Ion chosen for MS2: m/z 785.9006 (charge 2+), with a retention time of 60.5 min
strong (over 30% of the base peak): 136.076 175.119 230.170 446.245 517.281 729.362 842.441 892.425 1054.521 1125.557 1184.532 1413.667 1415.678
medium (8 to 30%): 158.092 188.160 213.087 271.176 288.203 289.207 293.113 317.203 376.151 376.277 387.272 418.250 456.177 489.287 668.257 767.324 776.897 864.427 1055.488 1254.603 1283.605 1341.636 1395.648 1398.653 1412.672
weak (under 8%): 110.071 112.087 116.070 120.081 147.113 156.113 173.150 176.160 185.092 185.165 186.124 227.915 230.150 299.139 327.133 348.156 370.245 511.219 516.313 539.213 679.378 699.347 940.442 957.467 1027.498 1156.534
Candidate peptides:
1. [+229.1629]-SEAPDYYEVIR (very strong, 99%)
PTMs: a TMT 6/10/11-plex tag on the N-terminus | Elemental formula: C68[13C]4H108N15[15N]O23 | Calculated monoisotopic mass: 1569.7878 Da | Precursor mass error: -0.7 ppm | Intensity explained: 80% | Backbone bonds with an ion: 10 of 10 | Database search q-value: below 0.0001 | Source protein: Histone acetyltransferase KAT2A (KAT2A, Q92830) | Location: 760-770
Identified fragments: 112.09 = immonium R-NH3, 136.08 = immonium Y, 158.09 = y1-NH3, 175.12 = y1, 185.09 = int PD-CO, 213.09 = int PD, 230.17 = whole tag, 271.18 = y2-NH3, 288.20 = y2, 289.21 = a1, 293.11 = int YE, 299.14 = int YY-CO, 317.20 = b1, 327.13 = int YY, 370.25 = y3-NH3, 376.15 = int PDY, 387.27 = y3, 418.25 = a2, 446.25 = b2, 456.18 = int YYE, 489.29 = a3, 516.31 = y4, 517.28 = b3, 539.21 = int PDYY, 668.26 = int PDYYE, 679.38 = y5, 729.36 = b5, 767.32 = int PDYYEV, 776.90 = prec-H2O²⁺, 842.44 = y6, 864.43 = a6, 892.43 = b6, 940.44 = y7-NH3, 957.47 = y7, 1027.50 = a7, 1054.52 = y8, 1055.49 = b7, 1125.56 = y9, 1156.53 = a8, 1184.53 = b8, 1254.60 = y10, 1283.61 = b9

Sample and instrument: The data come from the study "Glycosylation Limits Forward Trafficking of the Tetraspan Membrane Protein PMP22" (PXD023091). Biological source: Homo sapiens. For digestion, trypsin was used. Method used for fragmentation: HCD.